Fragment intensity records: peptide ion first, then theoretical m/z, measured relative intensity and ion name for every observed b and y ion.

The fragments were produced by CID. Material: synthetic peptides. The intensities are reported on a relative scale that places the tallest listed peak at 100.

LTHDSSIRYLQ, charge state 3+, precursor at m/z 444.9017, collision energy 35
593.81[100.0%] <b10^2>
579.32[47.0%] <y4>
537.27[34.0%] <b9^2>
433.74[20.0%] <y7^2>
147.08[14.0%] <y1>
455.74[9.0%] <b8^2>
423.22[8.0%] <y3>
559.78[7.0%] <y9^2>
610.31[7.0%] <y10^2>
346.71[6.0%] <y5^2>
377.69[5.0%] <b7^2>
641.29[5.0%] <b6>
260.16[4.0%] <y2>
692.41[4.0%] <y5>
390.22[3.0%] <y6^2>
467.22[3.0%] <b4>
554.26[3.0%] <b5>
277.63[2.0%] <b5^2>
321.15[2.0%] <b6^2>
215.14[1.0%] <b2>
352.20[1.0%] <b3>
1073.54[1.0%] <b9>

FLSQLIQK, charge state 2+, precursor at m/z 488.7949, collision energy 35
716.43[100.0%] <y6>
261.16[30.0%] <b2>
830.48[9.0%] <b7>
388.26[6.0%] <y3>
501.34[5.0%] <y4>
629.40[5.0%] <y5>
702.42[5.0%] <b6>
275.17[4.0%] <y2>
589.33[4.0%] <b5>
348.19[3.0%] <b3>
829.51[3.0%] <y7>
147.11[2.0%] <y1>
358.72[2.0%] <y6^2>
415.26[2.0%] <y7^2>
476.25[2.0%] <b4>

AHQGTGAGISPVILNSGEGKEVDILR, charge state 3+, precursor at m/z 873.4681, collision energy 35
1141.62[100.0%] <y23^2>
1205.65[74.0%] <y24^2>
998.56[58.0%] <y19^2>
1062.59[47.0%] <y21^2>
845.43[27.0%] <b18^2>
793.40[25.0%] <b9>
744.43[24.0%] <y6>
1109.56[21.0%] <b23^2>
913.50[19.0%] <y17^2>
401.29[16.0%] <y3>
623.29[13.0%] <b7>
1034.08[13.0%] <y20^2>
929.54[12.0%] <y8>
970.05[12.0%] <y18^2>
1052.05[11.0%] <b22^2>
337.16[9.0%] <b3>
780.91[9.0%] <b17^2>
1113.11[9.0%] <y22^2>
1189.63[9.0%] <b13>
1202.64[9.0%] <y11>
1316.68[9.0%] <y12>
601.82[8.0%] <y11^2>
680.31[8.0%] <b8>
658.84[7.0%] <y12^2>
715.39[7.0%] <y13^2>
771.93[7.0%] <y14^2>
558.31[6.0%] <y10^2>
615.38[6.0%] <y5>
708.88[6.0%] <b15^2>
821.46[6.0%] <y15^2>
1058.58[6.0%] <y9>
465.27[5.0%] <y8^2>
937.99[5.0%] <b20^2>
1115.61[5.0%] <y10>
394.18[4.0%] <b4>
495.23[4.0%] <b5>
516.31[4.0%] <y4>
529.80[4.0%] <y9^2>
552.25[4.0%] <b6>
651.86[4.0%] <b14^2>
752.40[4.0%] <b16^2>
977.48[4.0%] <b11>
1002.51[4.0%] <b21^2>
1166.10[4.0%] <b24^2>
1302.72[4.0%] <b14>
1429.76[4.0%] <y13>
489.24[3.0%] <b11^2>
595.32[3.0%] <b13^2>
1076.55[3.0%] <b12>
1222.64[3.0%] <b25^2>
1274.18[3.0%] <y25^2>
308.19[2.0%] <y5^2>
436.76[2.0%] <y7^2>
440.72[2.0%] <b10^2>
538.78[2.0%] <b12^2>
1738.97[2.0%] <y16>
288.20[1.0%] <y2>
340.66[1.0%] <b8^2>
880.43[1.0%] <b10>
1416.76[1.0%] <b15>
1503.79[1.0%] <b16>
1542.85[1.0%] <y14>

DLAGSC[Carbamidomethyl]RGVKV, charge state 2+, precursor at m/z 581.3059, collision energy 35
523.79[100.0%] <y10^2>
467.25[89.0%] <y9^2>
916.43[89.0%] <b9>
862.46[40.0%] <y8>
431.73[29.0%] <y8^2>
522.77[29.0%] <b10^2>
229.12[27.0%] <b2>
933.49[20.0%] <y9>
246.18[18.0%] <y2>
558.37[17.0%] <y5>
409.18[14.0%] <b8^2>
458.72[11.0%] <b9^2>
805.43[11.0%] <y7>
718.40[10.0%] <y6>
817.36[10.0%] <b8>
760.34[8.0%] <b7>
300.16[7.0%] <b3>
357.18[5.0%] <b4>
402.27[4.0%] <y4>
444.21[4.0%] <b5>
345.25[3.0%] <y3>
1044.53[3.0%] <b10>
403.22[2.0%] <y7^2>
380.67[1.0%] <b7^2>

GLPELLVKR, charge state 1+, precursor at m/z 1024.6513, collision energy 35
628.45[100.0%] <y5>
623.38[59.0%] <b6>
722.44[59.0%] <b7>
854.55[25.0%] <y7>
510.29[23.0%] <b5>
397.21[7.0%] <b4>
850.54[6.0%] <b8>
515.37[5.0%] <y4>
402.28[3.0%] <y3>
967.63[3.0%] <y8>
303.21[2.0%] <y2>
757.49[2.0%] <y6>

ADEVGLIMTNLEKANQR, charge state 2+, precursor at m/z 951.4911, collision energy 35
858.48[100.0%] <y7>
1204.61[98.0%] <y10>
1073.57[60.0%] <y9>
1317.69[51.0%] <y11>
793.94[38.0%] <y14^2>
616.35[37.0%] <y5>
744.40[34.0%] <y13^2>
972.52[28.0%] <y8>
745.40[26.0%] <y6>
930.46[22.0%] <b9>
1487.80[21.0%] <y13>
488.26[20.0%] <y4>
715.89[17.0%] <y12^2>
659.35[16.0%] <y11^2>
585.29[14.0%] <b6>
915.97[12.0%] <y16^2>
698.37[11.0%] <b7>
417.22[10.0%] <y3>
829.41[9.0%] <b8>
602.81[8.0%] <y10^2>
1485.76[8.0%] <b14>
1157.59[7.0%] <b11>
1286.63[7.0%] <b12>
1430.78[6.0%] <y12>
316.11[4.0%] <b3>
537.29[4.0%] <y9^2>
1044.50[4.0%] <b10>
415.18[3.0%] <b4>
472.20[3.0%] <b5>
486.76[3.0%] <y8^2>
707.87[3.0%] <b13^2>
864.44[3.0%] <b16^2>
1414.72[3.0%] <b13>
1599.80[3.0%] <b15>
1727.86[3.0%] <b16>
743.38[2.0%] <b14^2>
800.41[2.0%] <b15^2>
1586.87[2.0%] <y14>
303.18[1.0%] <y2>

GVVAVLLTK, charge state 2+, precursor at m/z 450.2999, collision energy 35
372.25[100.0%] <y7^2>
743.50[92.0%] <y7>
644.43[80.0%] <y6>
573.40[40.0%] <y5>
256.17[35.0%] <b3>
474.33[26.0%] <y4>
426.27[24.0%] <b5>
327.20[23.0%] <b4>
652.44[22.0%] <b7>
157.10[21.0%] <b2>
539.36[21.0%] <b6>
361.24[19.0%] <y3>
248.16[17.0%] <y2>
421.79[10.0%] <y8^2>
753.49[10.0%] <b8>
147.11[2.0%] <y1>

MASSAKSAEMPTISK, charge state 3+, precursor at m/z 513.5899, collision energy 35
668.84[100.0%] <y13^2>
704.36[46.0%] <y14^2>
545.33[15.0%] <y5>
497.72[12.0%] <b10^2>
625.33[8.0%] <y12^2>
203.08[7.0%] <b2>
546.29[6.0%] <y10^2>
273.17[5.0%] <y5^2>
581.81[5.0%] <y11^2>
676.37[4.0%] <y6>
696.83[4.0%] <b14^2>
863.39[3.0%] <b9>
338.69[2.0%] <y6^2>
432.20[2.0%] <b9^2>
448.19[2.0%] <b5>
805.41[2.0%] <y7>
482.24[1.0%] <y9^2>

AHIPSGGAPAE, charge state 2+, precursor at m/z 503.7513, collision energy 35
691.35[100.0%] <b8>
316.15[98.0%] <y3>
430.22[20.0%] <b10^2>
394.71[14.0%] <b9^2>
859.44[14.0%] <b10>
322.19[12.0%] <b3>
685.32[12.0%] <y8>
620.32[5.0%] <b7>
387.19[4.0%] <y4>
209.10[3.0%] <b2>
219.10[3.0%] <y2>
148.06[2.0%] <y1>
419.24[2.0%] <b4>
444.21[2.0%] <y5>
563.29[2.0%] <b6>
468.23[1.0%] <y10^2>
788.40[1.0%] <b9>
798.40[1.0%] <y9>